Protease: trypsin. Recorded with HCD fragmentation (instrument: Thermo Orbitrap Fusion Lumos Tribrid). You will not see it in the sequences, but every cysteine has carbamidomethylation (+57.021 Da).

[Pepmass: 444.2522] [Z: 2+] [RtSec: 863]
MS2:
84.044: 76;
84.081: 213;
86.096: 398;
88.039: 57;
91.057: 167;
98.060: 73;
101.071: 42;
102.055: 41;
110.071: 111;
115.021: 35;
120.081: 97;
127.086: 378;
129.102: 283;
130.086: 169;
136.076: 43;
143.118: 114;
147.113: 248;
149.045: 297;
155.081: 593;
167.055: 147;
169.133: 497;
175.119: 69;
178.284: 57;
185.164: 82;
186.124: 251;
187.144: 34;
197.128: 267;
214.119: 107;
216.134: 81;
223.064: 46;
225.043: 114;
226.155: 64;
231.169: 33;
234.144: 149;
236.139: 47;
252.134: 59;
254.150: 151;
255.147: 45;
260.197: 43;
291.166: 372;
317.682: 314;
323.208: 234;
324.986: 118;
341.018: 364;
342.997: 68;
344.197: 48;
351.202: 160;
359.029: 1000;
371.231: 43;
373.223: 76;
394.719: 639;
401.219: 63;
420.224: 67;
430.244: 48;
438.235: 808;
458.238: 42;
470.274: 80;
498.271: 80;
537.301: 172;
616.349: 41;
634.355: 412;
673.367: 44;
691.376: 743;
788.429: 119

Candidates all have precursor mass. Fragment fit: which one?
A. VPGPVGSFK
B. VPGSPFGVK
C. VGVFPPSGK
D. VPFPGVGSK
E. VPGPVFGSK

E, which is VPGPVFGSK.

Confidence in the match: 0.99
Fragment assignments: y1 +K = 147.113; y2 +S = 234.144; y3 +G = 291.166; y4 +F = 438.235; y5 +V = 537.301; y6 +P = 634.355; y6^2 = 317.682; y7 +G = 691.376; y8 +P = 788.429; y8^2 = 394.719; b2 +VP = 197.128; b3 +G = 254.150; b4 +P = 351.202; y1-H2O = 129.102; y1-NH3 = 130.086; y2-H2O = 216.134; y4-H2O = 420.224; y6-H2O = 616.349; y7-H2O = 673.367; b3-H2O = 236.139; a2 = 169.133; a3 = 226.155; a4 = 323.208; int PG-CO = 127.086; int PG = 155.081; int PGP = 252.134; int PVF = 344.197; int GPVF = 401.219; int PGPVF = 498.271; imm K-NH3 = 84.081; imm F = 120.081